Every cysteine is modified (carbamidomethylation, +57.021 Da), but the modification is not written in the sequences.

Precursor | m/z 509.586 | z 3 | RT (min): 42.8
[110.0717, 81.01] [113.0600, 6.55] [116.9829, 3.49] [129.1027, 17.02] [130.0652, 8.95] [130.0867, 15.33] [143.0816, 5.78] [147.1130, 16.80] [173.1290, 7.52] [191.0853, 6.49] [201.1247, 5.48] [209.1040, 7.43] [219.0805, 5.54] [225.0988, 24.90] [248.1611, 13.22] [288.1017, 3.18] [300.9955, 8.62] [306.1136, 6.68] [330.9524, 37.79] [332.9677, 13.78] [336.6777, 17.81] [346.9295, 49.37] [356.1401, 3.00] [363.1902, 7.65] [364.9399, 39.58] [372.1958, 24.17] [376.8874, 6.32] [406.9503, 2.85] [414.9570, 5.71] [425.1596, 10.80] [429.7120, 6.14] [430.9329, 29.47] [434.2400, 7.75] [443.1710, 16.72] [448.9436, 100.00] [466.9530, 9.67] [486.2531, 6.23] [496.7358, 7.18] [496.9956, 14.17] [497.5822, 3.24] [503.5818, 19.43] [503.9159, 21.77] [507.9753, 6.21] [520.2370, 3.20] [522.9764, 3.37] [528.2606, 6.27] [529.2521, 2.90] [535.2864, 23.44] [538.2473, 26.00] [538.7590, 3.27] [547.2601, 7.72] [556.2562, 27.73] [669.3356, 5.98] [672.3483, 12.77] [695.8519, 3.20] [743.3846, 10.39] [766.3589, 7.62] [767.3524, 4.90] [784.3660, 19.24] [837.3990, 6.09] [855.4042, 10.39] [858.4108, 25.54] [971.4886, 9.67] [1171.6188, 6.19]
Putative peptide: HAM(+15.99)SLLDAHTWTK (high)
Mods: oxidation on M3
Elemental formula: C67H103N19O20S
Bond coverage: 11 of 12
Protein match: Dual specificity protein phosphatase 18 (DUSP18, Q8NEJ0)
Position in protein: 123-135
Measured neutral mass: 1525.736 Da
Order not shown by the fragments: H1-A2
Fragment annotation: 110.07 is Imm-H | 129.10 is y(1)-H2O | 130.09 is y(1)-NH3 | 147.11 is y(1) | 173.13 is SL-CO internal | 191.09 is AM(+15.99)-CO internal | 201.12 is SL internal | 209.10 is b(2) | 219.08 is AM(+15.99) internal | 248.16 is y(2) | 288.10 is AM(+15.99)S-H2O internal | 306.11 is AM(+15.99)S internal | 336.68 is y(5)^2 | 356.14 is b(3) | 363.19 is y(6)-H2O^2 | 372.20 is y(6)^2 | 425.16 is b(4)-H2O | 429.71 is y(7)^2 | 434.24 is y(3) | 443.17 is b(4) | 486.25 is y(8)^2 | 496.74 is b(9)^2 | 503.58 is prec-H2O^3 | 503.92 is prec-NH3^3 | 528.26 is a(5) | 535.29 is y(4) | 538.25 is b(5)-H2O | 547.26 is b(10)^2 | 556.26 is b(5) | 669.34 is b(6) | 672.35 is y(5) | 743.38 is y(6) | 766.36 is b(7)-H2O | 784.37 is b(7) | 837.40 is b(8)-H2O | 855.40 is b(8) | 858.41 is y(7) | 971.49 is y(8) | 1171.62 is y(10)

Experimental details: Sample species: Homo sapiens. Fragmentation mode: HCD.